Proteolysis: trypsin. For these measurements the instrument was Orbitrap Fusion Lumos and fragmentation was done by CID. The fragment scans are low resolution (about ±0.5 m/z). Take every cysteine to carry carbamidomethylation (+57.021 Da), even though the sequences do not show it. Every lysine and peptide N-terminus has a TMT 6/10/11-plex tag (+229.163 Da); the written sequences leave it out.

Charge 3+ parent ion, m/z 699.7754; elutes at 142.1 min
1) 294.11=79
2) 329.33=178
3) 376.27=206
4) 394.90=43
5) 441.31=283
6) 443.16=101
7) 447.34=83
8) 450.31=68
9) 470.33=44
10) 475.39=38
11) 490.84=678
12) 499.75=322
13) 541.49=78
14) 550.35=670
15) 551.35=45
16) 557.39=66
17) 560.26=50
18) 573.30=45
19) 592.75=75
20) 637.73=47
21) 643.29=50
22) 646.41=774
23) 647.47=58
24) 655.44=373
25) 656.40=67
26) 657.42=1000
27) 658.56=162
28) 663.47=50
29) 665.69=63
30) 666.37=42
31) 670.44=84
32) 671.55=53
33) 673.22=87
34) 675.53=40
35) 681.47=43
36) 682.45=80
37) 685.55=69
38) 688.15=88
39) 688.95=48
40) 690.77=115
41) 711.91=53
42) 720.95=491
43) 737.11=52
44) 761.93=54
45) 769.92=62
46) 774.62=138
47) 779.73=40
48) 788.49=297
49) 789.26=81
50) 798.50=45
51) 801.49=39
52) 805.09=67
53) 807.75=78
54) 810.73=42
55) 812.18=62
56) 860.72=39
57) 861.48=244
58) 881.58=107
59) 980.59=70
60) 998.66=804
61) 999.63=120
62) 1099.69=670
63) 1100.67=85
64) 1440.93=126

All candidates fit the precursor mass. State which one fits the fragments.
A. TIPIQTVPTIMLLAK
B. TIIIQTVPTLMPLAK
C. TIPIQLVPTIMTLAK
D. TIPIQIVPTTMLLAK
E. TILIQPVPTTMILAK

Answer: B, TIIIQTVPTLMPLAK. In terms of matched b and y ions, the counts are 6 for A, 14 for B, 5 for C, 6 for D and 7 for E.

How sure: high, 99%
Peak annotations: y4^2+ (329.33), y1 (376.27), y5^2+ (394.90), y2 (447.34), b7-H2O^2+ (490.84), b7^2+ (499.75), y8-H2O^2+ (541.49), y8^2+ (550.35), b3 (557.39), y3 (560.26), b10-H2O^2+ (646.41), b10^2+ (655.44), y4 (657.42), y4 M+1 (658.56), b4 (670.44), b11-H2O^2+ (711.91), b11^2+ (720.95), y12-H2O^2+ (761.93), y5 (788.49), b5 (798.50), b14^2+ (861.48), b6-H2O (881.58), b7 (998.66), b7 M+1 (999.63), y8 (1099.69), y8 M+1 (1100.67), b11 (1440.93)